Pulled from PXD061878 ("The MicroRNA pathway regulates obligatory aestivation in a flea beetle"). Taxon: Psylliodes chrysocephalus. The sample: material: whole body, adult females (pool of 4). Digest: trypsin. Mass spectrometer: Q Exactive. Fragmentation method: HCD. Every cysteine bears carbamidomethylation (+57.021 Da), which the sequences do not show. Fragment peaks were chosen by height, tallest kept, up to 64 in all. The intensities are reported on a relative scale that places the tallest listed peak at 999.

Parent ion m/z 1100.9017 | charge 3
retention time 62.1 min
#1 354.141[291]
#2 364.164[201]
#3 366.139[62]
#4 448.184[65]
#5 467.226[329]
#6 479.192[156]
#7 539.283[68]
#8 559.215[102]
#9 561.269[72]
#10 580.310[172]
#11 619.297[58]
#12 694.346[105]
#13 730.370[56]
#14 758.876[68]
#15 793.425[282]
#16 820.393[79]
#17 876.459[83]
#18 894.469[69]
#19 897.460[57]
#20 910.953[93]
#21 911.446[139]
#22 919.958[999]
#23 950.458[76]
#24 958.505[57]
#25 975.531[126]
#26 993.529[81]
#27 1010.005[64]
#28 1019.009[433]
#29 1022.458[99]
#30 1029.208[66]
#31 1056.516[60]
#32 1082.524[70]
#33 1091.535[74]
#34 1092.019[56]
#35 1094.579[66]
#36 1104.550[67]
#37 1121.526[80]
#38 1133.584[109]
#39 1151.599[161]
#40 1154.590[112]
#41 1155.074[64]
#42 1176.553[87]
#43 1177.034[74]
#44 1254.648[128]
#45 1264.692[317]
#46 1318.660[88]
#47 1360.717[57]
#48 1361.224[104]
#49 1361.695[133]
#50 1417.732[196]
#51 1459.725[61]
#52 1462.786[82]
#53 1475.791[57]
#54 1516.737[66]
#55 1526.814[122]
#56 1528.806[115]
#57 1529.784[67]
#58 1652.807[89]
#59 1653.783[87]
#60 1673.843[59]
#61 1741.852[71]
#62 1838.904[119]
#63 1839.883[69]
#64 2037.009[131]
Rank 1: DTHIINVTVTGIPTPPQGPLQVSDVNKN[Deamidated]GCK - 0.98
PTMs: deamidation on N28; Formula: C142H234N40O48S; Calculated monoisotopic mass: 3299.6820 Da; Precursor error: +0.4 ppm; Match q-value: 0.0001; Order not shown by the fragments: D1-H3, P13-T14, P16-Q17, P19-Q21, S23-D24, V25-K27, G29-K31
Peak annotations: 354.14 b3+; 364.16 y3+; 467.23 b4+; 479.19 y4+; 539.28 b10-NH3++; 561.27 y10++; 580.31 b5+; 694.35 b6+; 730.37 y13++; 758.88 y14++; 793.43 b7+; 820.39 y7+; 876.46 b8-H2O+; 894.47 b8+; 910.95 y17-H2O++; 911.45 y17-NH3++; 919.96 y17++; 975.53 b9-H2O+; 993.53 b9+; 1010.01 y19-H2O++; 1019.01 y19++; 1022.46 y9+; 1094.58 b10+; 1121.53 y10+; 1133.58 b11-H2O+; 1151.60 b11+; 1154.59 y22++; 1254.65 y24++; 1264.69 b12+; 1417.73 y27++; 1459.73 y13+; 1462.79 b14+; 1516.74 y14+; 1741.85 y16+; 1838.90 y17+; 2037.01 y19+